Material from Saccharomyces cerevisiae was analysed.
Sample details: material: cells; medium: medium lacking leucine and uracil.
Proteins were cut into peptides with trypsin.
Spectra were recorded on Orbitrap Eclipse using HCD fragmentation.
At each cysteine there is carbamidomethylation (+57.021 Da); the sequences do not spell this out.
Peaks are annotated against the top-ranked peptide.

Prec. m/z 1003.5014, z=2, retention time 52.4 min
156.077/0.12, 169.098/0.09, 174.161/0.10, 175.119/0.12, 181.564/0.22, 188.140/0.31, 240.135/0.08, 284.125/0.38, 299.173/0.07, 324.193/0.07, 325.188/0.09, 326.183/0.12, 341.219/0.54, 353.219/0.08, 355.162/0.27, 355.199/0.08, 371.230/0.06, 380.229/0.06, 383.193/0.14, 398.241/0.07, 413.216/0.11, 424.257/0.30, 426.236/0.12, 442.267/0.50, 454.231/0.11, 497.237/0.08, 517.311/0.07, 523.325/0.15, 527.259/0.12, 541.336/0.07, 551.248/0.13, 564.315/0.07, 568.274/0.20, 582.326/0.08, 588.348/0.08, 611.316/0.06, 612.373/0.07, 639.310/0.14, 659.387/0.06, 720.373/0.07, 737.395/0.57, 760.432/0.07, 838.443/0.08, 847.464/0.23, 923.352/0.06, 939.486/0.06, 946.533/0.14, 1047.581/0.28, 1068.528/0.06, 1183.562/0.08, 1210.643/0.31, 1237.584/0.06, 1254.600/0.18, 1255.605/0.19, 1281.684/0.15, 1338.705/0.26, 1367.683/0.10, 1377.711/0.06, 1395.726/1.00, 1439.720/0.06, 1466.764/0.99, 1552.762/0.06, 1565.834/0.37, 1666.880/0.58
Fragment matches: 156.077 (y1); 169.098 (b2); 240.135 (b3); 284.125 (int. PAD); 299.173 (int. NAI); 325.188 (int. PLN); 326.183 (y2); 355.162 (b4); 383.193 (int. PADV); 398.241 (int. VNAI); 413.216 (y3); 426.236 (a5); 454.231 (b5); 497.237 (int. PADVN); 527.259 (y4); 551.248 (b6-NH3); 568.274 (b6); 582.326 (int. PLNSK(ac)); 611.316 (a7); 639.310 (b7); 720.373 (y6-NH3); 737.395 (y6); 838.443 (y7); 939.486 (y8); 1068.528 (y9); 1183.562 (y10); 1254.600 (y11); 1255.605 (y11 isotope); 1367.683 (y12); 1552.762 (y14)
Rank 1: APADVNAIADETTPLNSK(ac)H 99%
Bonds covered: 16 of 18
Taxon: Saccharomyces cerevisiae
Observed mass: 2004.988 Da
Termini: one end was not made by the enzyme
Residues whose order the peaks leave open: A1-P2, P14-L15